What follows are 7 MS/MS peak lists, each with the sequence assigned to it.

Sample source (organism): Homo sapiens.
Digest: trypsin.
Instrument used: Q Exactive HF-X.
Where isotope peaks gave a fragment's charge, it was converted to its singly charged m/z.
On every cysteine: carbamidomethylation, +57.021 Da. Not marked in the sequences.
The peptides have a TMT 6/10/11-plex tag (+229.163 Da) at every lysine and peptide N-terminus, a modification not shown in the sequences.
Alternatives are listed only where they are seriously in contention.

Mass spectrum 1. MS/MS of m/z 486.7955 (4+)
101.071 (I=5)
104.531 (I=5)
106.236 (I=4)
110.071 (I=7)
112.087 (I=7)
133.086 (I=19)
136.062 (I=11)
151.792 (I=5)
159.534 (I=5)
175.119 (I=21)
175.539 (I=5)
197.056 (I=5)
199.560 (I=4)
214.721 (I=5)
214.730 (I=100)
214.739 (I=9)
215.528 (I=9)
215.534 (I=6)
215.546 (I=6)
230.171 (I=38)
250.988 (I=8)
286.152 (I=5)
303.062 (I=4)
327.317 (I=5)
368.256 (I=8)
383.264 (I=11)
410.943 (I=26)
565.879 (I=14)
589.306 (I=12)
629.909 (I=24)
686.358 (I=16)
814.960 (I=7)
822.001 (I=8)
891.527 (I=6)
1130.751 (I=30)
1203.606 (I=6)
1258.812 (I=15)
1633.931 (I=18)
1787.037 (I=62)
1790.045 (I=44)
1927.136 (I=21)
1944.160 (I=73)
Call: KKGEQPTGQQR (90%)
PTMs: only the fixed ones
Calculated monoisotopic mass: 1943.1521 Da
Mass error: +0.4 ppm
Bond coverage: 4 of 10
Species: Homo sapiens
Ions assigned:
101.071	imm(Q)
112.087	imm(R-NH3)
175.119	y1
230.171	intact tag
286.152	y2-NH3
565.879	b4^2
589.306	y5
629.909	b5^2
686.358	y6
1130.751	b4
1258.812	b5
1944.160	precursor

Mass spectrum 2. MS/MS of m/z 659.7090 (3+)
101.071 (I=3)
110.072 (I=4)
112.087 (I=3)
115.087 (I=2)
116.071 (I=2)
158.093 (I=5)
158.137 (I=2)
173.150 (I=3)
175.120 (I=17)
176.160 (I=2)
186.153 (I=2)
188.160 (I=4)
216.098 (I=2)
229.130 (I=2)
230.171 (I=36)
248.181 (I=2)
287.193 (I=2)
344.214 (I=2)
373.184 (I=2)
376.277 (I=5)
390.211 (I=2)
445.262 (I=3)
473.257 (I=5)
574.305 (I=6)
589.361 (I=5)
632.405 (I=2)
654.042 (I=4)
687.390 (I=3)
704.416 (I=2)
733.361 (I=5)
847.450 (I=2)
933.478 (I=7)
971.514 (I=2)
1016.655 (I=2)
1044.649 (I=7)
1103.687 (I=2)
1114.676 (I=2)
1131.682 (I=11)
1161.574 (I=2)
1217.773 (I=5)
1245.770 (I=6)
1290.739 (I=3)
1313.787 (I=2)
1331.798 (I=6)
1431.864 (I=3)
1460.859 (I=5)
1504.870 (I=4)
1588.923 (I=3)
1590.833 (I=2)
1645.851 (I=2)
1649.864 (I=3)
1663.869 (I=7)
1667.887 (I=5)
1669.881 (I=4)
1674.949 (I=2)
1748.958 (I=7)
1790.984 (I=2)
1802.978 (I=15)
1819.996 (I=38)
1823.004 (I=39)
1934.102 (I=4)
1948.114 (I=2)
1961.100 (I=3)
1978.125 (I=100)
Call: GGETIKSISQQSGAR (99%)
PTMs: only the fixed ones
Calculated monoisotopic mass: 1976.1056 Da
Mass error: -0.2 ppm
Bond coverage: 12 of 14
Species: Homo sapiens
Ions assigned:
101.071	imm(Q)
112.087	imm(R-NH3)
158.093	y1-NH3
175.120	y1
216.098	int. SGA
229.130	y2-NH3
230.171	intact tag
287.193	b1
344.214	b2
373.184	y4-NH3
390.211	y4
445.262	a3
473.257	b3
574.305	b4
654.042	precursor-NH3^3
687.390	b5
733.361	y7
933.478	y9
1016.655	a6
1044.649	b6
1103.687	a7
1131.682	b7
1290.739	y10
1313.787	b9-H2O
1331.798	b9
1504.870	y12
1674.949	b12

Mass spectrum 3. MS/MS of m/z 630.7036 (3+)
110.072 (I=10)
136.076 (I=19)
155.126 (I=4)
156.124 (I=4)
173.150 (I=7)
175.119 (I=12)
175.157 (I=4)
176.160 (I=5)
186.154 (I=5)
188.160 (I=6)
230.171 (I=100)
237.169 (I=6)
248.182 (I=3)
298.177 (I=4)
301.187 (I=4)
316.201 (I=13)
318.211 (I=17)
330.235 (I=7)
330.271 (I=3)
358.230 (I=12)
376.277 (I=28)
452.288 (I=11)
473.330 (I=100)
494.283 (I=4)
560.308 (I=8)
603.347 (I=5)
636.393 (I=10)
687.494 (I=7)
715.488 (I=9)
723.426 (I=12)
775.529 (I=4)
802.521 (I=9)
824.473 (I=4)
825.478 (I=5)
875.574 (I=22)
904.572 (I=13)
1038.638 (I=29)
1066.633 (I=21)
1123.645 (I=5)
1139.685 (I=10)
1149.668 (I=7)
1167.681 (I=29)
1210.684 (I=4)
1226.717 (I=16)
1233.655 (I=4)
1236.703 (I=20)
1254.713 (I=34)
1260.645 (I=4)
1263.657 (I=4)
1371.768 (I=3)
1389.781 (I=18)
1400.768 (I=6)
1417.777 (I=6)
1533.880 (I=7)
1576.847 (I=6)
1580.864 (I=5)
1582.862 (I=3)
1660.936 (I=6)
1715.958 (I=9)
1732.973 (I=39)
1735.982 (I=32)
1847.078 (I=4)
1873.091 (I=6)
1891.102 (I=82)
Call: QKSTYTSYPK (99%)
PTMs: only the fixed ones
Calculated monoisotopic mass: 1889.0867 Da
Mass error: +1.2 ppm
Bond coverage: 9 of 9
Species: Homo sapiens
Ions assigned:
136.076	imm(Y)
230.171	intact tag
237.169	y2^2
330.235	a1
358.230	b1
376.277	y1
452.288	b4^2
473.330	y2
636.393	y3
687.494	a2
715.488	b2
723.426	y4
802.521	b3
824.473	y5
1038.638	a5
1066.633	b5
1139.685	a6
1149.668	b6-H2O
1167.681	b6
1226.717	a7
1236.703	b7-H2O
1254.713	b7
1389.781	a8
1417.777	b8

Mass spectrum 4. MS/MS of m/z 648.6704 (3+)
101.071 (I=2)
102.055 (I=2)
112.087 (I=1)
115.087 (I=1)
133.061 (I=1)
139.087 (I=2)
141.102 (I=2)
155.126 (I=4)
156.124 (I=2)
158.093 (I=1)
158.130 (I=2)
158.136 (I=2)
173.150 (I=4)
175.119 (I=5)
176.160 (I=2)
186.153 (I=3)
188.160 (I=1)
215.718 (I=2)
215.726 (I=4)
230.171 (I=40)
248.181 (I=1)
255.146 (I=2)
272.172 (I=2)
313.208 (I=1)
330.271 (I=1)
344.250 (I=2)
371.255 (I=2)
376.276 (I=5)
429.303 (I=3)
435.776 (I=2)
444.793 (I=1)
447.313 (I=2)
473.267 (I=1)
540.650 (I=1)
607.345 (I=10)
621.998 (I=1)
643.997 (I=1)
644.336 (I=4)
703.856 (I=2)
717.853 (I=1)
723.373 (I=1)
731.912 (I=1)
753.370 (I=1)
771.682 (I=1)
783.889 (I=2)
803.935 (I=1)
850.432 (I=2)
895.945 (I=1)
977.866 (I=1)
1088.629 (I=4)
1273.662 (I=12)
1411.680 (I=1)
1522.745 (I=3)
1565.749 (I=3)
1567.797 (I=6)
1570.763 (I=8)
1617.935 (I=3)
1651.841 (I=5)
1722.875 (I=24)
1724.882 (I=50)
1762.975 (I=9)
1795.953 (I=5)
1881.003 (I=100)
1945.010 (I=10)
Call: M(+15.99)AKECGADCAK (90%)
PTMs: oxidation on M1
Calculated monoisotopic mass: 1942.9883 Da
Mass error: +0.5 ppm
Bond coverage: 5 of 10
Species: Homo sapiens
Ions assigned:
102.055	imm(E)
230.171	intact tag
376.276	y1
429.303	y2-H2O
447.313	y2
607.345	y3
850.432	y6
1273.662	b8-CH4SO
1567.797	y10

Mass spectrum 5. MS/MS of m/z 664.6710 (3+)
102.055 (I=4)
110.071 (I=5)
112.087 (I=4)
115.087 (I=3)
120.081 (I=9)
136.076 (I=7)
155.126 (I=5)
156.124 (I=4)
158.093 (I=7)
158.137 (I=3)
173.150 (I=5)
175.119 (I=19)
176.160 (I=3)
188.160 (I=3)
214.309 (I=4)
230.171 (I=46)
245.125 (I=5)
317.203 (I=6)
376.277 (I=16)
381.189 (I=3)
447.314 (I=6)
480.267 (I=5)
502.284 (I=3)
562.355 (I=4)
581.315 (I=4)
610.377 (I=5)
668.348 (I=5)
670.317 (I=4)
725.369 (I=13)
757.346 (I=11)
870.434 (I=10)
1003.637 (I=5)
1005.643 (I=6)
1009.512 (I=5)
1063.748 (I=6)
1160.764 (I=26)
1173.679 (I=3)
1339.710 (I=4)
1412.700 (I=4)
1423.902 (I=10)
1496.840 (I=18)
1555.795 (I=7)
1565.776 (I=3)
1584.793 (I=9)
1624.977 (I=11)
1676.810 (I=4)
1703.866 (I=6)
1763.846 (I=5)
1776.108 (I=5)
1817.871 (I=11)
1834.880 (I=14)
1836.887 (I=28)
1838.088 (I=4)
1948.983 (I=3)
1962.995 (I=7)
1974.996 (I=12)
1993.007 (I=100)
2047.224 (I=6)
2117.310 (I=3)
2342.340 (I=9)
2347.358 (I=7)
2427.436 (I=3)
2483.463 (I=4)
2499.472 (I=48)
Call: SYTSGPGSRISSSSFSR (99%)
PTMs: only the fixed ones
Calculated monoisotopic mass: 1990.9911 Da
Mass error: +0.0 ppm
Bond coverage: 9 of 16
Species: Homo sapiens
Ions assigned:
112.087	imm(R-NH3)
120.081	imm(F)
136.076	imm(Y)
158.093	y1-NH3
175.119	y1
230.171	intact tag
245.125	y2-NH3
317.203	b1
480.267	b2
581.315	b3
668.348	b4
670.317	y6
725.369	b5
757.346	y7
870.434	y8
1009.512	y9-NH3
1565.776	b14-H2O

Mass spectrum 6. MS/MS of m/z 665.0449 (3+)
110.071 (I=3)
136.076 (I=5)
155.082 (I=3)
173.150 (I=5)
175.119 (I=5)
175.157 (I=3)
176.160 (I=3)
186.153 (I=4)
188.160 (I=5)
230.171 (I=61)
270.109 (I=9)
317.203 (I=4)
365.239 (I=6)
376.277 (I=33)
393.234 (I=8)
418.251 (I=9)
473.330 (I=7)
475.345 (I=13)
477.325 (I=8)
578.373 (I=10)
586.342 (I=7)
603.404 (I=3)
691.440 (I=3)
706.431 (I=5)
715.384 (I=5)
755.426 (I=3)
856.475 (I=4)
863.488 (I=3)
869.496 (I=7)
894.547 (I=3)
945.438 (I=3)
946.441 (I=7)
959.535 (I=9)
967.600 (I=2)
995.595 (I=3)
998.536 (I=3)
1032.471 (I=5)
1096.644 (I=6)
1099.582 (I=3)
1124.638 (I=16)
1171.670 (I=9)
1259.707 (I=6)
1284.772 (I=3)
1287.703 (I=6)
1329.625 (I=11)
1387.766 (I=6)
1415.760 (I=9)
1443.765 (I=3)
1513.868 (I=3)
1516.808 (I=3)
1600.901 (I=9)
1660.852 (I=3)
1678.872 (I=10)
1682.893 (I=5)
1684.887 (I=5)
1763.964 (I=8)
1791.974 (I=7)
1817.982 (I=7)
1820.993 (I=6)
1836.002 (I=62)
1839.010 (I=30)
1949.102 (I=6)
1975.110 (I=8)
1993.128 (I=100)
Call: YSGKTEYQTTK (99%)
PTMs: only the fixed ones
Calculated monoisotopic mass: 1992.1136 Da
Mass error: -0.4 ppm
Bond coverage: 9 of 10
Species: Homo sapiens
Ions assigned:
136.076	imm(Y)
230.171	intact tag
365.239	a1
376.277	y1
393.234	b1
477.325	y2
578.373	y3
706.431	y4
869.496	y5
894.547	b4
967.600	a5
995.595	b5
998.536	y6
1096.644	a6
1099.582	y7
1124.638	b6
1259.707	a7
1287.703	b7
1387.766	a8
1415.760	b8
1513.868	y9
1516.808	b9
1600.901	y10
1993.128	precursor

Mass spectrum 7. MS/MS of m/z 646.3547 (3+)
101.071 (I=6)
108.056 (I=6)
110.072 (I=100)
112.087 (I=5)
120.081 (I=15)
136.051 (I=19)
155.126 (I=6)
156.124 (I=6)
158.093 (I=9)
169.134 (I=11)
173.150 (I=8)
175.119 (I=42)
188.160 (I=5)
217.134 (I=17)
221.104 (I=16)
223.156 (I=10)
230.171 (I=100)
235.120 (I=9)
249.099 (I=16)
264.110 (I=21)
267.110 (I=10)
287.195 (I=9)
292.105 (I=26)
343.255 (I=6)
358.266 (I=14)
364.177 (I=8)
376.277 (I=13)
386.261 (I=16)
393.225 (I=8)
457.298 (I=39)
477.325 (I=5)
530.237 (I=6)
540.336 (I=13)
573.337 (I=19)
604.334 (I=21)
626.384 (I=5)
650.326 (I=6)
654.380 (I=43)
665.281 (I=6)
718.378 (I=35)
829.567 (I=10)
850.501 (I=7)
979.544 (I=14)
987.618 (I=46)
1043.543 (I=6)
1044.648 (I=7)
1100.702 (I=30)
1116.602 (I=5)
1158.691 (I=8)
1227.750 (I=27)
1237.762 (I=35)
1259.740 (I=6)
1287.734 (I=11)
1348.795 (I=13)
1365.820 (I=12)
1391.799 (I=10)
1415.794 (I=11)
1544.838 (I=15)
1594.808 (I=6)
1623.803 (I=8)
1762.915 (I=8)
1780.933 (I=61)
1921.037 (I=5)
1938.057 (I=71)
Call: LEKSQNEQEAFR (90%)
PTMs: only the fixed ones
Calculated monoisotopic mass: 1936.0420 Da
Mass error: +0.1 ppm
Bond coverage: 7 of 11
Species: Homo sapiens
Ions assigned:
101.071	imm(Q)
112.087	imm(R-NH3)
120.081	imm(F)
158.093	y1-NH3
175.119	y1
230.171	intact tag
343.255	b1
393.225	y3
650.326	y5
1044.648	b5
1158.691	b6
1259.740	a7
1287.734	b7
1415.794	b8
1544.838	b9
1594.808	y11